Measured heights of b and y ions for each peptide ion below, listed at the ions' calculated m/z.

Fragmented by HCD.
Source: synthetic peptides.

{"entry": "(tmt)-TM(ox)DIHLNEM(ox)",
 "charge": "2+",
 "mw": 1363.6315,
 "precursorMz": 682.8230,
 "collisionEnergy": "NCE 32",
 "mz_values": [166.053,295.096,331.218,409.139,422.215,478.757,522.223,535.779,593.280,600.300,659.282,706.364,772.366,843.423,956.507,1070.550,1199.593],
 "intensity_values": [25,12,5,23,100,29,12,63,89,50,11,82,12,69,23,7,1],
 "label": ["y1","y2","b1","y3","b5 2+","b6 2+","y4","b7 2+","b3","b8 2+","y5","b4","y6","b5","b6","b7","b8"]}

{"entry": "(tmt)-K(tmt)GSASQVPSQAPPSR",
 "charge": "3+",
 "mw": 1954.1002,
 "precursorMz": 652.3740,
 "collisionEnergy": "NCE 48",
 "mz_values": [175.119,228.632,262.151,294.218,322.728,359.204,366.244,401.763,420.222,445.279,456.257,509.308,527.294,558.843,587.428,650.885,655.352,731.482,742.384,802.519,839.437,889.551,938.505,1017.609,1066.564,1116.678,1153.596,1224.633,1368.687],
 "intensity_values": [38,4,4,6,6,17,33,38,2,69,81,100,26,20,14,2,9,7,24,10,62,16,4,17,1,2,1,1,2],
 "label": ["y1","y4 2+","y2","b1 2+","b2 2+","y3","b3 2+","b4 2+","y8 2+","b5 2+","y4","b6 2+","y5","b7 2+","b1","b9 2+","y6","b3","y7","b4","y8","b5","y9","b6","y10","b7","y11","y12","y14"]}

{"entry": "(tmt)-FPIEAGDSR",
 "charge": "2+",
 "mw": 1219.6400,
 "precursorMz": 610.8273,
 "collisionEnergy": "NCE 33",
 "mz_values": [175.119,262.151,377.239,505.237,587.375,634.279,716.418,787.455,844.416,959.504],
 "intensity_values": [5,100,32,6,3,1,5,1,13,16],
 "label": ["y1","y2","b1","y5","b3","y6","b4","b5","y8","b7"]}

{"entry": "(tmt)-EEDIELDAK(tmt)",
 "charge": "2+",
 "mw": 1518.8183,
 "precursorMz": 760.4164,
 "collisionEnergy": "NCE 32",
 "mz_values": [359.213,376.276,447.313,488.255,562.340,603.282,675.424,716.366,804.466,845.409,917.551,958.493,1032.578,1073.520,1144.557,1161.620],
 "intensity_values": [18,18,100,15,15,77,18,17,15,30,32,13,10,66,9,11],
 "label": ["b1","y1","y2","b2","y3","b3","y4","b4","y5","b5","y6","b6","y7","b7","b8","y8"]}

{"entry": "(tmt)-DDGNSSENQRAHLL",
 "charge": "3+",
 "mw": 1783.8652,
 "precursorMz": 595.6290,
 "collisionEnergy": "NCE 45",
 "mz_values": [132.102,245.186,345.197,382.245,453.282,460.224,517.246,534.283,609.383,631.289,666.802,702.321,718.320,737.442,770.851,805.353,851.485,934.395,980.527,1048.438,1067.559,1176.497],
 "intensity_values": [8,15,45,7,3,100,86,15,6,89,92,17,26,4,13,14,11,14,6,9,3,9],
 "label": ["y1","y2","b1","y3","y4","b2","b3","y9 2+","y5","b4","b10 2+","b11 2+","b5","y6","b12 2+","b6","y7","b7","y8","b8","y9","b9"]}

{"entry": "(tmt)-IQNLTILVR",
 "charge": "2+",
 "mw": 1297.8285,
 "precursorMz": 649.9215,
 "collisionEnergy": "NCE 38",
 "mz_values": [175.119,274.187,343.254,387.271,471.313,500.355,585.356,601.403,698.440,714.487,799.488,828.530,912.572,956.589,1025.656,1124.724],
 "intensity_values": [100,9,40,8,16,4,18,6,13,5,26,8,19,22,13,6],
 "label": ["y1","y2","b1","y3","b2","y4","b3","y5","b4","y6","b5","y7","b6","y8","b7","b8"]}

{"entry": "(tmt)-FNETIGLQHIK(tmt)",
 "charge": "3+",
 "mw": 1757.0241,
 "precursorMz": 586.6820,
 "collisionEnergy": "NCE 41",
 "mz_values": [313.713,376.276,377.239,462.795,489.360,491.282,620.324,626.419,721.372,754.477,834.456,867.561,891.477,924.583,1004.561,1037.667,1132.620],
 "intensity_values": [16,100,11,1,85,18,46,37,65,5,20,1,67,5,16,1,10],
 "label": ["y3 2+","y1","b1","y6 2+","y2","b2","b3","y3","b4","y4","b5","y5","b6","y6","b7","y7","b8"]}

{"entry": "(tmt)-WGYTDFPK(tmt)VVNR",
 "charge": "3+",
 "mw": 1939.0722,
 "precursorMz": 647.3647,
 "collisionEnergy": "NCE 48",
 "mz_values": [175.119,289.162,416.250,471.308,473.271,487.299,544.843,636.334,727.398,737.382,762.922,844.557,852.409,941.609,999.477,1088.678,1304.752],
 "intensity_values": [100,16,30,27,41,11,14,22,4,7,2,2,46,8,5,8,2],
 "label": ["y1","y2","b1","y6 2+","b2","y4","y7 2+","b3","b8 2+","b4","y11 2+","y5","b5","y6","b6","y7","y9"]}

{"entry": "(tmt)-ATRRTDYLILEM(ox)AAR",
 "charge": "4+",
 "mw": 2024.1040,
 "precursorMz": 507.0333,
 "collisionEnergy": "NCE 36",
 "mz_values": [175.119,246.156,310.849,317.193,353.681,357.732,365.203,402.898,440.593,464.229,465.770,466.765,478.287,521.302,547.301,548.297,570.313,593.271,603.843,660.385,706.355,716.927,781.449,819.439],
 "intensity_values": [11,5,100,15,1,2,23,39,20,11,38,2,6,7,26,3,2,16,52,26,10,4,4,2],
 "label": ["y1","y2","b6 3+","y3","y6 2+","b4 2+","b7 3+","b8 3+","b9 3+","y4","b6 2+","y8 2+","b10 3+","b11 3+","b7 2+","y9 2+","b12 3+","y5","b8 2+","b9 2+","y6","b10 2+","b11 2+","y7"]}

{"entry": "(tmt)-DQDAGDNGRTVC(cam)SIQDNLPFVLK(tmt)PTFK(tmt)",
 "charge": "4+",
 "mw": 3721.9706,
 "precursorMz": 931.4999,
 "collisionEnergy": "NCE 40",
 "mz_values": [345.197,376.276,473.256,523.344,539.855,579.771,588.283,596.397,624.392,645.931,659.320,679.829,716.341,721.445,759.844,767.992,803.360,824.534,859.902,923.931,945.411,981.445,1001.518,1038.466,1078.703,1095.008,1143.535,1191.786,1217.069,1266.603,1534.976],
 "intensity_values": [23,34,6,13,9,3,39,9,9,5,6,5,4,100,5,17,14,3,7,7,4,39,5,39,13,13,4,7,4,4,5],
 "label": ["b1","y1","b2","y2","y5 2+","b9 2+","b3","y6 2+","y3","y7 2+","b4","b11 2+","b5","y4","b12 2+","y9 2+","b13 2+","y10 2+","b14 2+","b15 2+","b7","b16 2+","b23 3+","b17 2+","y5","b18 2+","b19 2+","y6","b20 2+","b21 2+","y9"]}

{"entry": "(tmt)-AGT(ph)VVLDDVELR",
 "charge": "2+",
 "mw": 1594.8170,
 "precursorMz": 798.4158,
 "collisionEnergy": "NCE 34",
 "mz_values": [175.119,288.203,301.207,358.229,417.246,516.314,631.341,737.380,746.368,859.452,958.520,965.491,1057.589,1080.518],
 "intensity_values": [56,93,33,21,8,100,68,22,15,17,24,10,51,16],
 "label": ["y1","y2","b1","b2","y3","y4","y5","b5","y6","y7","y8","b7","y9","b8"]}

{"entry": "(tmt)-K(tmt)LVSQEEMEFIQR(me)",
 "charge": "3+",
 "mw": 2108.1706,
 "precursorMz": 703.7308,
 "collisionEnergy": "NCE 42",
 "mz_values": [189.135,294.218,317.193,350.760,400.294,443.810,507.839,572.361,577.346,587.428,636.882,700.512,702.402,706.388,766.923,799.581,837.429,966.471,1014.671,1095.514,1310.604,1409.673,1522.757],
 "intensity_values": [100,38,18,47,54,19,27,55,26,20,100,8,39,15,35,8,13,15,6,11,18,6,6],
 "label": ["y1","b1 2+","y2","b2 2+","b3 2+","b4 2+","b5 2+","b6 2+","y4","b1","b7 2+","b2","b8 2+","y5","b9 2+","b3","y6","y7","b5","y8","y10","y11","y12"]}

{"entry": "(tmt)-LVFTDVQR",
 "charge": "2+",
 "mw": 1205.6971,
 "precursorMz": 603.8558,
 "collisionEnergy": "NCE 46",
 "mz_values": [175.119,303.178,343.254,402.246,442.323,517.273,589.391,618.321,690.439,765.389,805.466,864.457],
 "intensity_values": [100,16,86,71,57,5,17,3,4,4,27,5],
 "label": ["y1","y2","b1","y3","b2","y4","b3","y5","b4","y6","b5","y7"]}